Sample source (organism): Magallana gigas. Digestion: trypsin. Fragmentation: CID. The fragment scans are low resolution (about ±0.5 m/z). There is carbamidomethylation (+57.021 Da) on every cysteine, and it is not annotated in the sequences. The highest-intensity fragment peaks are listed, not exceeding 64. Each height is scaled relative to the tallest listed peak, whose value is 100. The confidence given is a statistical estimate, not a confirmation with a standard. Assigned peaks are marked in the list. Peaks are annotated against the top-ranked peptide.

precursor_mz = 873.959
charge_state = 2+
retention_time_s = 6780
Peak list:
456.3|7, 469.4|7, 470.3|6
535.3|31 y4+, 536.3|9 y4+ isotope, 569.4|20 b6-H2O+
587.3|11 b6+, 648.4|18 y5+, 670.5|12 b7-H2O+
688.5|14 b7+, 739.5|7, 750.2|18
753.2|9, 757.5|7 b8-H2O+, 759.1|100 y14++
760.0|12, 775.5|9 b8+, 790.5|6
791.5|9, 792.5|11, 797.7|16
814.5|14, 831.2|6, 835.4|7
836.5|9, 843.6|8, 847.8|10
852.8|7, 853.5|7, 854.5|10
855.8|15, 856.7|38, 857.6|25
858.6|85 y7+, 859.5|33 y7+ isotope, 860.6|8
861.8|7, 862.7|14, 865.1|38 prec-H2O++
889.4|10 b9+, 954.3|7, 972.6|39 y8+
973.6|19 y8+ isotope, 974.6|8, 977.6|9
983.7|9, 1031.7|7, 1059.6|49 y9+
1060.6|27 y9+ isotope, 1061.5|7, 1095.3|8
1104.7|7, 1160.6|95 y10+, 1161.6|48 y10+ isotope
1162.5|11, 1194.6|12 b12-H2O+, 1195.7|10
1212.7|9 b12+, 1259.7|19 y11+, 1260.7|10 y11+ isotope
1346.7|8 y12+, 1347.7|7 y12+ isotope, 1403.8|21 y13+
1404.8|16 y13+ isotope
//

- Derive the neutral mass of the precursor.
  1745.903 Da, where the mass equals 2 times (m/z − 1.00728).

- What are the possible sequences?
  MVIGSVTSNPLLCDIK 0.99

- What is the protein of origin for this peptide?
  Arylesterase (A0A8W8JPQ7), residues 1203 to 1218 (not unique: other genes encoding it, 2).

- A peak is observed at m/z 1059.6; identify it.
  It is y9+ at m/z 1059.6: the last 9 residues (SNPLLCDIK), charge 1+.

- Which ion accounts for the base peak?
  That peak, m/z 759.1, is y14++: the last 14 residues (IGSVTSNPLLCDIK), charge 2+.